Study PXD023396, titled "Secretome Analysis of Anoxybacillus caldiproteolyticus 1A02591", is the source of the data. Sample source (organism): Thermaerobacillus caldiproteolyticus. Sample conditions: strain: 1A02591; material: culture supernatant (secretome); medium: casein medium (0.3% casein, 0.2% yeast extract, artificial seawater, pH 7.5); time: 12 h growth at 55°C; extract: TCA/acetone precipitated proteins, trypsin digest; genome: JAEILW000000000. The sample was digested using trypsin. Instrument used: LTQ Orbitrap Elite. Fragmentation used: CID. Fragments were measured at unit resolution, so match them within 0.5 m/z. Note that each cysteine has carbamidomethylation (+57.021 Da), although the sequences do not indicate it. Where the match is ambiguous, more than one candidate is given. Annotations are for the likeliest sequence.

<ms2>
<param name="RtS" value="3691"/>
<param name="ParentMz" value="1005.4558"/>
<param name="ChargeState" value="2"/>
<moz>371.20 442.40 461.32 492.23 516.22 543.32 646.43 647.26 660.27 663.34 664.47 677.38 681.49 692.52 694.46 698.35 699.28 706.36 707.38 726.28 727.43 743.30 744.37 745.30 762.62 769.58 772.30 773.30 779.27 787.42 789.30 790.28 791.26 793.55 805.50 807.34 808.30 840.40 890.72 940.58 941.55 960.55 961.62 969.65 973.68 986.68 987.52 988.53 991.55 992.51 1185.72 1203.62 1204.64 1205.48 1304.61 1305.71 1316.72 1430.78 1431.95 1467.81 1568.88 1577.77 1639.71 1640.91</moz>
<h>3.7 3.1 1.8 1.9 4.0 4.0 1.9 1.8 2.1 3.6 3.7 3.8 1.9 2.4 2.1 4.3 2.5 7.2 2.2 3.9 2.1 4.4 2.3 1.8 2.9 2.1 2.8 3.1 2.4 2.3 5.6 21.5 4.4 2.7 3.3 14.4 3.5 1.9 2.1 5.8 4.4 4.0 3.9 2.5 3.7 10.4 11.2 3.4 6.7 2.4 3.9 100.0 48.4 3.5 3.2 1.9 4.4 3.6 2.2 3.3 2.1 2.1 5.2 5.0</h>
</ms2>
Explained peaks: y3+ at 371.20, y4+ at 442.40, y5+ at 543.32, y6+ at 706.36, y7+ at 805.50, y9+ at 991.55, y11+ at 1203.62, y12+ at 1316.72, y13+ at 1430.78, y14+ at 1577.77, b7+ at 807.34, b11+ at 1205.48, b12+ at 1304.61, b15+ at 1639.71, y7-H2O+ at 787.42, b7-H2O+ at 789.30, b7-NH3+ at 790.28, a7+ at 779.27, y6+ M+1 at 707.38, b7-NH3+ M+1 at 791.26, b7+ M+1 at 808.30, y9+ M+1 at 992.51, y11+ M+1 at 1204.64, b12+ M+1 at 1305.71, y13+ M+1 at 1431.95, b15+ M+1 at 1640.91
Proposed peptides:
1. CSGQM(ox)NIPDGEVYTAPVR: 0.99
Calculated monoisotopic mass: 2008.8983 Da | Precursor mass error: -0.6 ppm | Explained intensity: 67% | Cleavages seen: 10 of 17 | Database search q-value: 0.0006